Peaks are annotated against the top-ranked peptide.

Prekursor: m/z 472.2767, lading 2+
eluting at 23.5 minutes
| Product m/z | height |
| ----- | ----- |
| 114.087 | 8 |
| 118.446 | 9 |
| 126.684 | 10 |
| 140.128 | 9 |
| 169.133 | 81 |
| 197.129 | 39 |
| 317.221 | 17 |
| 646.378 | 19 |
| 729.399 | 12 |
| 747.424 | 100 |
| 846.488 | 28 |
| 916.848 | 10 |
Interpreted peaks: 317.221 y3 | 646.378 y6 | 747.424 y7 | 846.488 y8 | 197.129 b2 | 169.133 a2
Interpretation: PVTTIDGIK (near certain, 99%)
Mass error: +0.3 ppm
Bond coverage: 4 of 8
Protein match: FAD/NAD(P)-binding oxidoreductase (CPZ25_014625, A0A4P9CA88)
Taxon: Eubacterium maltosivorans
Cleavage: one end was not made by the enzyme

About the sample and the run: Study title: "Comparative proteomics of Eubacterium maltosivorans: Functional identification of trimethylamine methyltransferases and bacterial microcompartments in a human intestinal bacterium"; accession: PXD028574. Sample origin: Eubacterium maltosivorans. Protease: trypsin. Note that the data were acquired on Orbitrap Exploris 480 with HCD fragmentation.